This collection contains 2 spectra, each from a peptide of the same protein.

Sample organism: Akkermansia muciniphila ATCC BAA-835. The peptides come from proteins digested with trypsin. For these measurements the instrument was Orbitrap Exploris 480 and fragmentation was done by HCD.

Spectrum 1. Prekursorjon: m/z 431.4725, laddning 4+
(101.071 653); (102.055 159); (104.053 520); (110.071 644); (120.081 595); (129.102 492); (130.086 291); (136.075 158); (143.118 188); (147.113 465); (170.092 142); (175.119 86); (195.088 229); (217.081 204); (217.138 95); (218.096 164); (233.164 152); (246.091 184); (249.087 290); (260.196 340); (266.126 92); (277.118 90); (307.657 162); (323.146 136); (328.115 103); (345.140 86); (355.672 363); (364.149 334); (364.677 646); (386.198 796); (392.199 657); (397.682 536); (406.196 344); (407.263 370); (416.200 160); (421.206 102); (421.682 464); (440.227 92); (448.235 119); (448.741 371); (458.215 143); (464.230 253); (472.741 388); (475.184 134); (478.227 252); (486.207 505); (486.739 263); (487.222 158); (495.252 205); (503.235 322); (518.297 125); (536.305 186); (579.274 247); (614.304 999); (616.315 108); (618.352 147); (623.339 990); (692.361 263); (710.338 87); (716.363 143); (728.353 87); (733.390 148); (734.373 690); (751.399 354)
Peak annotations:
y1 +K: 147.113
y2 +I: 260.196
y3 +F: 407.263
y4 +E: 536.305
y5 +S: 623.339
y6 +Q: 751.399
b2 +HG: 195.088
b3 +A: 266.126
b4 +G: 323.146
b5 +Y: 486.207
b6 +K: 614.304
b6(2+): 307.657
b7 +N: 728.353
b7(2+): 364.677
b9(2+) +ML: 486.739
y1-18: 129.102
y1-17: 130.086
y4-18: 518.297
y6-18: 733.390
y6-17: 734.373
y11-17(2+): 692.361
b7-18: 710.338
b7-18(2+): 355.672
b8-17(2+): 421.682
b9-17(2+): 478.227
a5: 458.215
int. SE: 217.081
int. NM-28: 218.096
int. NM: 246.091
int. EF: 277.118
int. QSE: 345.140
int. SEF: 364.149
Q immonium: 101.071
E immonium: 102.055
M immonium: 104.053
H immonium: 110.071
F immonium: 120.081
Y immonium: 136.075
Rank 1: HGAGYKNMLQSEFIK
Certainty: 0.99

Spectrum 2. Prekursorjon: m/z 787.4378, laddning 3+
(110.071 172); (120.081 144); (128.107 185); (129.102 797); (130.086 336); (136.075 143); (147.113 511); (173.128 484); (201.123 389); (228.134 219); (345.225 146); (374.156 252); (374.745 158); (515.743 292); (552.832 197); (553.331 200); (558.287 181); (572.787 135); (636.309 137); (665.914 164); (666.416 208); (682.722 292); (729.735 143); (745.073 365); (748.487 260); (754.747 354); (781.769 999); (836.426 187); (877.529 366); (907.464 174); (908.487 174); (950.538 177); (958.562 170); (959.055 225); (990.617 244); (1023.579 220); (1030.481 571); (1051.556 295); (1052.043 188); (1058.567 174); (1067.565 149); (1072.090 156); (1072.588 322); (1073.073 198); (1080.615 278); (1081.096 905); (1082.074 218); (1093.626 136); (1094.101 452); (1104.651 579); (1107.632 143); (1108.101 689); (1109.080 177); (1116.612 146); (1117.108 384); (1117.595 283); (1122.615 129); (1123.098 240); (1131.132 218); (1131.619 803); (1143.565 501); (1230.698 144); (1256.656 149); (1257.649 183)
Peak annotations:
y1 +K: 147.113
y6: 748.487
y6(2+): 374.745
y7 +E: 877.529
y8 +L: 990.617
y9 +N: 1104.651
y9(2+): 552.832
y11(2+) +LI: 665.914
y16(2+): 958.562
y19(2+) +TDE: 1131.132
b2 +VT: 201.123
b9: 1030.481
b9(2+): 515.743
b10 +L: 1143.565
b11 +I: 1256.656
y1-18: 129.102
y1-17: 130.086
y18-17(2+): 1072.090
y19-17(2+): 1122.615
a2: 173.128
parent-17(3+): 781.769
F immonium: 120.081
y9(2+) iso1: 553.331
y11(2+) iso1: 666.416
y18-17(2+) iso1: 1072.588
b11 iso1: 1257.649
Rank 1: VTDETVRNDLINLEKRGFLK
Certainty: 0.99

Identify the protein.
Transcriptional regulator, DeoR family (Amuc_0468, B2UNT6).

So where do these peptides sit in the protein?
VTDETVRNDLINLEKRGFLK (32-51), HGAGYKNMLQSEFIK (176-190).

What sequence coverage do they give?
Covered: 35 of 249 residues = 14%.